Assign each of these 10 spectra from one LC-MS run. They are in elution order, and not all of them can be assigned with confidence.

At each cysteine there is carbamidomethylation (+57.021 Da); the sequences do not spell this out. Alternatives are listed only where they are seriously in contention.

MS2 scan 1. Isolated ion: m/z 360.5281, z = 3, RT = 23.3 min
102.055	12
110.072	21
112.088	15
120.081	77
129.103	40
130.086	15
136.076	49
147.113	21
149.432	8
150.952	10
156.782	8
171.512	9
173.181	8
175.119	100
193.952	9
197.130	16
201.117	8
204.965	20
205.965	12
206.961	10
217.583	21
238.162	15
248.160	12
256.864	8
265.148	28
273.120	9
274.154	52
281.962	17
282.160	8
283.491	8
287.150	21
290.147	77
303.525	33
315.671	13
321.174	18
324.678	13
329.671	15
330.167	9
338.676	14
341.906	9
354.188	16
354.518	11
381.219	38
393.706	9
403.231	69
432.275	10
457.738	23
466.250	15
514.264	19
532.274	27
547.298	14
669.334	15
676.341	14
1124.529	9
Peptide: FRKDEIDR picked at isotope +1
Match probability: 99%
Molecular formula: C46H75N15O15
Peak identities: 102.055 -> imm. E | 112.088 -> imm. R-NH3 | 120.081 -> imm. F | 175.119 -> y1 | 265.148 -> b4-H2O^2 | 273.120 -> y2-NH3 | 274.154 -> b4^2 | 287.150 -> b2-NH3 | 290.147 -> y2 | 329.671 -> b5-H2O^2 | 338.676 -> b5^2 | 354.188 -> parent-H2O^3 | 354.518 -> parent-NH3^3 | 403.231 -> y3 | 432.275 -> b3 | 457.738 -> y7-NH3^2 | 466.250 -> y7^2 | 514.264 -> y4-H2O | 532.274 -> y4 | 547.298 -> b4 | 676.341 -> b5

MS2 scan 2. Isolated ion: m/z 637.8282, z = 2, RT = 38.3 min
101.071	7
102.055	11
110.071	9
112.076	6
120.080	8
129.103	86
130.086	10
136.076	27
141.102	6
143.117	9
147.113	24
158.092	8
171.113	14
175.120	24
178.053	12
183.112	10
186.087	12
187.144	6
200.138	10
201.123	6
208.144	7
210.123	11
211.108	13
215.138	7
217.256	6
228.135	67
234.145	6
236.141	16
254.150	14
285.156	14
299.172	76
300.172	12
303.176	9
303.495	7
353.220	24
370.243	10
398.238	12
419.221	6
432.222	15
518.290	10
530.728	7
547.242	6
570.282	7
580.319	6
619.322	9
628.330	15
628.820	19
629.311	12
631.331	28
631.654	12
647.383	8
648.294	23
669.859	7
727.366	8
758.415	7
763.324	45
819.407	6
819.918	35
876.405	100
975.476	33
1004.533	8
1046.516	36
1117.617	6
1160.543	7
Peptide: INALLDSDEGAR picked at isotope +1
Match probability: 99%
Molecular formula: C52H88N16O21
Peak identities: 102.055 -> imm. E | 158.092 -> y1-NH3 | 175.120 -> y1 | 200.138 -> a2 | 210.123 -> b2-H2O | 211.108 -> b2-NH3 | 228.135 -> b2 | 299.172 -> b3 | 303.176 -> y3 | 432.222 -> y4 | 547.242 -> y5 | 975.476 -> y9 | 1046.516 -> y10

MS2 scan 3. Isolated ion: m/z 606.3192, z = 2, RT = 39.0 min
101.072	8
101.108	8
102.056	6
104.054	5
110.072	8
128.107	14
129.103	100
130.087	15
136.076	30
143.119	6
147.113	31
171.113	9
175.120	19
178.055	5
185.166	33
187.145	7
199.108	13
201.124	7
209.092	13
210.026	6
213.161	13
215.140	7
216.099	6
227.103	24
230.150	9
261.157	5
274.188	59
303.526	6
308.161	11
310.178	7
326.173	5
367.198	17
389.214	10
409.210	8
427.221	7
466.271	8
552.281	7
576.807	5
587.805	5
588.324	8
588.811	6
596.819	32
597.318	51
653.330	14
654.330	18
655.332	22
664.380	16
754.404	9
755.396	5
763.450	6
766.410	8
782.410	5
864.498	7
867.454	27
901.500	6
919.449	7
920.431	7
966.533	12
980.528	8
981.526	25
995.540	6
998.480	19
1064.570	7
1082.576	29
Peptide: QSMTVFKDVR picked at isotope +1
Match probability: 99%
Molecular formula: C52H87N15O16S
Peak identities: 101.072 -> a1 | 101.108 -> imm. K | 104.054 -> imm. M | 175.120 -> y1 | 216.099 -> b2 | 274.188 -> y2 | 389.214 -> y3 | 596.819 -> parent-H2O^2 | 597.318 -> parent-H2O^2 13C | 664.380 -> y5 | 763.450 -> y6 | 864.498 -> y7 | 920.431 -> b8-NH3 | 995.540 -> y8 | 1064.570 -> y9-H2O | 1082.576 -> y9

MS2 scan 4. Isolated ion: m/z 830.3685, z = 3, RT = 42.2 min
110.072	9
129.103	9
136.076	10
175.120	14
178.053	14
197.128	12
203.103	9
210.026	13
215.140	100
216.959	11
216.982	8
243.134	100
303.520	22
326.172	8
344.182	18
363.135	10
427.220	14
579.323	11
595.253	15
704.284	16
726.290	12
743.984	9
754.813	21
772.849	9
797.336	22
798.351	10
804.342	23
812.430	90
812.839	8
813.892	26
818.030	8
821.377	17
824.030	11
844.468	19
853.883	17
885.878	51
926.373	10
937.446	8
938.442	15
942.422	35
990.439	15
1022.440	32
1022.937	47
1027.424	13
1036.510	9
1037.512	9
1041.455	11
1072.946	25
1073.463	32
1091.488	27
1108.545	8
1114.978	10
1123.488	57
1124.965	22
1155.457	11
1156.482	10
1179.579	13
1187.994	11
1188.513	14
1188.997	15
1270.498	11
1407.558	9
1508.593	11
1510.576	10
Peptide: LETTCIYVTHDQTEAMTM(ox)GDR picked at isotope +1
Match probability: 98%
Molecular formula: C101H162N28O39S3
Peak identities: 110.072 -> imm. H | 136.076 -> imm. Y | 175.120 -> y1 | 203.103 -> int. TT | 215.140 -> a2 | 243.134 -> b2 | 326.172 -> b3-H2O | 344.182 -> b3 | 363.135 -> int. TTC | 427.220 -> b4-H2O | 595.253 -> y5 | 704.284 -> y12^2 | 726.290 -> y6 | 754.813 -> y13^2 | 772.849 -> b13-H2O^2 | 797.336 -> y7 | 804.342 -> y14^2 | 824.030 -> parent-H2O^3 | 853.883 -> y15-CH4SO^2 | 885.878 -> y15^2 | 926.373 -> y8 | 942.422 -> y16^2 | 990.439 -> y17-CH4SO^2 | 1022.440 -> y17^2 | 1022.937 -> y17^2 13C | 1027.424 -> y9 | 1072.946 -> y18^2 | 1091.488 -> y10-CH4SO | 1114.978 -> y19-NH3^2 | 1123.488 -> y19^2 | 1155.457 -> y10 | 1187.994 -> y20^2 | 1270.498 -> y11 | 1407.558 -> y12 | 1508.593 -> y13

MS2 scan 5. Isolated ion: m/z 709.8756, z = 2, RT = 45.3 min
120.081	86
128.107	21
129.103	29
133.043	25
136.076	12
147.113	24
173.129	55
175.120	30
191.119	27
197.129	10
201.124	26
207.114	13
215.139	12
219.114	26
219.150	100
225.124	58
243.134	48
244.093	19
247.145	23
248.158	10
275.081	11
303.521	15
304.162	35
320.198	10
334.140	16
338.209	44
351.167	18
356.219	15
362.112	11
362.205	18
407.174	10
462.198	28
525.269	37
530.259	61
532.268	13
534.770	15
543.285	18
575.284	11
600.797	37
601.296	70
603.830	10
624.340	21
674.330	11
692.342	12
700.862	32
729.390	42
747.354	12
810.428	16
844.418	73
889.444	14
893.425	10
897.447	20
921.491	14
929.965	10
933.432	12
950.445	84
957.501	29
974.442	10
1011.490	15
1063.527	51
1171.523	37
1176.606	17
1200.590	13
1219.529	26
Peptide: (ac)-LSIIGDDTETGKK
Match probability: 30%
Peak identities: 128.107 -> a1 | 129.103 -> y1-H2O | 147.113 -> y1 | 215.139 -> a2 | 225.124 -> b2-H2O | 243.134 -> b2 | 338.209 -> b3-H2O | 356.219 -> b3 | 532.268 -> y10^2 | 700.862 -> parent-H2O^2 | 893.425 -> y8 | 950.445 -> y9 | 1063.527 -> y10 | 1176.606 -> y11

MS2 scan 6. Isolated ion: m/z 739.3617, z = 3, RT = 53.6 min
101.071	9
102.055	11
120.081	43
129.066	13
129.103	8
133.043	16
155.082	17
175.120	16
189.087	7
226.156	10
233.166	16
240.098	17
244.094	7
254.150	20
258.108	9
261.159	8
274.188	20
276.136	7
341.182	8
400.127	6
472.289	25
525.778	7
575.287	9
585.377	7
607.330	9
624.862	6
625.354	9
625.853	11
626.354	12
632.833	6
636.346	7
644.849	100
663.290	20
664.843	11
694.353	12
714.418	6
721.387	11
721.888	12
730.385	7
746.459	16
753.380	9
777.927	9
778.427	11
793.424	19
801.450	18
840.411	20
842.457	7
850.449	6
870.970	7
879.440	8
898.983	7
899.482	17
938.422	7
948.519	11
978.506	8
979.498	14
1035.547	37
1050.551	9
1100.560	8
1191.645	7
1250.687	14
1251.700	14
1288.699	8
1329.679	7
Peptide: EQCGGGALIDLGCHPVYLVR picked at isotope +2
Match probability: 90%
Molecular formula: C95H152N28O29S2
Peak identities: 101.071 -> imm. Q | 102.055 -> a1 | 133.043 -> imm. C(cam) | 175.120 -> y1 | 240.098 -> b2-H2O | 258.108 -> b2 | 274.188 -> y2 | 400.127 -> b3-H2O | 607.330 -> y10^2 | 664.843 -> y11^2 | 721.387 -> y12^2 | 721.888 -> y12^2 13C | 746.459 -> y6 | 777.927 -> y13^2 | 778.427 -> y13^2 13C | 898.983 -> y17^2 | 899.482 -> y17^2 13C | 1100.560 -> y9

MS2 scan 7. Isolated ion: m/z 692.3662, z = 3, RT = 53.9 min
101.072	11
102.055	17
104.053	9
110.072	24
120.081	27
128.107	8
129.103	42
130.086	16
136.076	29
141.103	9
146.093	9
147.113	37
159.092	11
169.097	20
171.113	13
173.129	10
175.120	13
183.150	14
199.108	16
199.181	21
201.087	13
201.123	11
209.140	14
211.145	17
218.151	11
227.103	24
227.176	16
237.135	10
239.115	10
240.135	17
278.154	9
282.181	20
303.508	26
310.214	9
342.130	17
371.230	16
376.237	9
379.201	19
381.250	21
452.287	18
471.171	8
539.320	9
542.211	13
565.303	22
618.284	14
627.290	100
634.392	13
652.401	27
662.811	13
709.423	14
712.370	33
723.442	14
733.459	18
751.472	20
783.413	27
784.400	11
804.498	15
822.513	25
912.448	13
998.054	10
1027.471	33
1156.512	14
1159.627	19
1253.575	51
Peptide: E(me)KVPALVAPEDEAFSVTMK
Match probability: 50%
Not ruled out: EK(me)VPALVAPEDEAFSVTMK (confidence 25%)
Same sequence; the site is what is uncertain.
Peak identities (first sequence): 102.055 -> imm. E | 104.053 -> imm. M | 120.081 -> imm. F | 129.103 -> y1-H2O | 130.086 -> y1-NH3 | 141.103 -> int. PA-CO | 147.113 -> y1 | 169.097 -> int. PA | 171.113 -> int. VA | 173.129 -> int. VT-CO | 199.108 -> int. PE-CO | 201.087 -> int. EA | 201.123 -> int. VT | 227.103 -> int. PE | 278.154 -> y2 | 282.181 -> int. PAL | 342.130 -> int. PED | 371.230 -> b3 | 376.237 -> b7^2 | 379.201 -> y3 | 381.250 -> int. VPAL | 452.287 -> int. PALVA | 471.171 -> int. PEDE | 539.320 -> b5 | 542.211 -> int. PEDEA | 565.303 -> y5 | 618.284 -> y11-H2O^2 | 627.290 -> y11^2 | 634.392 -> b6-H2O | 652.401 -> b6 | 662.811 -> y12^2 | 712.370 -> y6 | 733.459 -> b7-H2O | 751.472 -> b7 | 783.413 -> y7 | 804.498 -> b8-H2O | 822.513 -> b8 | 912.448 -> y8 | 1027.471 -> y9 | 1156.512 -> y10 | 1253.575 -> y11

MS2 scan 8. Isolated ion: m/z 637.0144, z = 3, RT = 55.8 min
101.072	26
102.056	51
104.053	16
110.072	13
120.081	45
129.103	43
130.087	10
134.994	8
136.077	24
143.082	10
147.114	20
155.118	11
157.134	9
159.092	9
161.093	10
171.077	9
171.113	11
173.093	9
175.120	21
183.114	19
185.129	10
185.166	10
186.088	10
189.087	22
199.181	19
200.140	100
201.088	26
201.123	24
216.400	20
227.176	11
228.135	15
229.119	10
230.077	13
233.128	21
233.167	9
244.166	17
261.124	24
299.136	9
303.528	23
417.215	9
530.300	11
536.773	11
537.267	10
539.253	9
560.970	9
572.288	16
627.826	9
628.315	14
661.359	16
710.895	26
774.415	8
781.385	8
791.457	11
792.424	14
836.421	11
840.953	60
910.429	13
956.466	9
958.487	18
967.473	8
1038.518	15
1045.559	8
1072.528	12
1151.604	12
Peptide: NLPYVGILKEEIYSNR picked at isotope +1
Match probability: 98%
Molecular formula: C87H138N22O26
Peak identities: 102.056 -> imm. E | 136.077 -> imm. Y | 175.120 -> y1 | 200.140 -> a2 | 228.135 -> b2 | 261.124 -> y4-H2O^2 | 417.215 -> int. PYVG | 530.300 -> int. PYVGI | 539.253 -> y4 | 560.970 -> y14^3 | 661.359 -> y11^2 | 710.895 -> y12^2 | 781.385 -> y6 | 792.424 -> y13^2 | 840.953 -> y14^2 | 910.429 -> y7 | 1038.518 -> y8 | 1151.604 -> y9

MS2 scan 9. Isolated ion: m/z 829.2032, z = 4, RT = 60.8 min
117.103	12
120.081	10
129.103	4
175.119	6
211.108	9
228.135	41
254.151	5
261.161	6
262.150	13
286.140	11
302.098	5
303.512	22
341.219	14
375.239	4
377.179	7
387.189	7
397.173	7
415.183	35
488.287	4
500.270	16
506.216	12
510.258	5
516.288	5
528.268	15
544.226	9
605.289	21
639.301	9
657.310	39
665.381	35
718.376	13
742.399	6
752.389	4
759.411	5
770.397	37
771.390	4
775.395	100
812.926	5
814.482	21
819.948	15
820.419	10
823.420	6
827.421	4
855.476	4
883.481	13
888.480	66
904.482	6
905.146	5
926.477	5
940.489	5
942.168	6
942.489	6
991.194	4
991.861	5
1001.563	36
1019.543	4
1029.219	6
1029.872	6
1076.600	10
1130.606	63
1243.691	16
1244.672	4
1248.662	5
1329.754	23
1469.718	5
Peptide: VQLFLSQPLHVAEAFNGMPGVYVPVKDTVR picked at isotope +2
Match probability: 85%
Molecular formula: C153H239N39O41S
Peak identities: 120.081 -> imm. F | 175.119 -> y1 | 211.108 -> b2-NH3 | 228.135 -> b2 | 254.151 -> int. PGV | 341.219 -> b3 | 375.239 -> y3 | 488.287 -> b4 | 665.381 -> y12^2 | 759.411 -> y14^2 | 814.482 -> y7 | 904.482 -> y25^3 | 926.477 -> b17^2 | 942.168 -> y26^3 | 991.194 -> y27^3 | 1076.600 -> y9 | 1248.662 -> y23^2 | 1329.754 -> y12

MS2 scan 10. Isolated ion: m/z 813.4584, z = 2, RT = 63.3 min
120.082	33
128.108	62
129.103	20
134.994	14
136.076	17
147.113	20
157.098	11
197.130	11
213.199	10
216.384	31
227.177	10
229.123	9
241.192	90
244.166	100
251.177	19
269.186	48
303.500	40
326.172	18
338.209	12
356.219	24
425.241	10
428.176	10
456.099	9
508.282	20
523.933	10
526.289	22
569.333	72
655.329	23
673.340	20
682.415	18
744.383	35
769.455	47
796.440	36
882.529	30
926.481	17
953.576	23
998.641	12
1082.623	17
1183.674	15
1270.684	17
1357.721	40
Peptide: (ac)-ILSSTEALSLPEVPK
Match probability: 75%
Peak identities: 128.108 -> a1 | 129.103 -> y1-H2O | 147.113 -> y1 | 197.130 -> int. VP | 241.192 -> a2 | 244.166 -> y2 | 251.177 -> b2-H2O | 269.186 -> b2 | 326.172 -> int. PEV | 338.209 -> b3-H2O | 356.219 -> b3 | 425.241 -> b4-H2O | 526.289 -> b5-H2O | 569.333 -> y5 | 655.329 -> b6-H2O | 673.340 -> b6 | 682.415 -> y6 | 744.383 -> b7 | 769.455 -> y7 | 882.529 -> y8 | 926.481 -> b9-H2O | 953.576 -> y9 | 1082.623 -> y10 | 1183.674 -> y11 | 1270.684 -> y12 | 1357.721 -> y13

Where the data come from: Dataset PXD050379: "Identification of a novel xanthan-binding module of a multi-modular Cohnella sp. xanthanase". Sample organism: Cohnella sp. A xanthan-degrading Cohnella sp. isolate from spoiled food thickener was grown on LB, glucose mineral medium or xanthan mineral medium. Culture supernatant secretomes (three biological replicates per medium) were compared by label-free proteomics to find xanthan-induced enzymes, leading to the xanthanase CspXan9 and its novel CBM66 xanthan-binding module. The sample was digested using trypsin. The mass spectrometer used was Q Exactive HF, with HCD as the fragmentation method.